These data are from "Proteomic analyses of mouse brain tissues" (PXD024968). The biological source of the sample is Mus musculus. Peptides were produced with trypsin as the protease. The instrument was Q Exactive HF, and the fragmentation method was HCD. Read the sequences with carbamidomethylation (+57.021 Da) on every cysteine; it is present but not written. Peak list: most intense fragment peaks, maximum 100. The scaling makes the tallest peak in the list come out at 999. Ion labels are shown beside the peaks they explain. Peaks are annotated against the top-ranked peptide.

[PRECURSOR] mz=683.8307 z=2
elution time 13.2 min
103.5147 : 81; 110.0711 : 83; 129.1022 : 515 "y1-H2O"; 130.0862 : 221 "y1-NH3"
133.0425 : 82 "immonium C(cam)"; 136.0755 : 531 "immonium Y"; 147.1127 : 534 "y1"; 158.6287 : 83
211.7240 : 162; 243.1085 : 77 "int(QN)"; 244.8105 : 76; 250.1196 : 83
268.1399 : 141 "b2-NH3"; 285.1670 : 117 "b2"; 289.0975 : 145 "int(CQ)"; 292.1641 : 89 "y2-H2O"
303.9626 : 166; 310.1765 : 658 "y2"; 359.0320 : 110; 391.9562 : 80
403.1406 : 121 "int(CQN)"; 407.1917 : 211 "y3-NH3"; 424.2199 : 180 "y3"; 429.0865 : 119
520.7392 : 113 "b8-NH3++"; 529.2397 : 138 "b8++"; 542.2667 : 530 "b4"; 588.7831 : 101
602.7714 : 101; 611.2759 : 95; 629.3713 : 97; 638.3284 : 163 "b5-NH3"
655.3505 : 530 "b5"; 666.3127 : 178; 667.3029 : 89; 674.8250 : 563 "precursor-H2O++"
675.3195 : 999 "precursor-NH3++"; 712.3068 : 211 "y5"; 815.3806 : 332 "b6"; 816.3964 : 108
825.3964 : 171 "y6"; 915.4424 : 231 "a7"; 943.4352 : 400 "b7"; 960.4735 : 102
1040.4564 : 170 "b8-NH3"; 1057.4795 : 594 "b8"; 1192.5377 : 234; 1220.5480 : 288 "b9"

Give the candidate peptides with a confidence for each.
QRQEICQNYK
Estimated probability: 99%

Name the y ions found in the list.
y1, y2, y3, y5 and y6.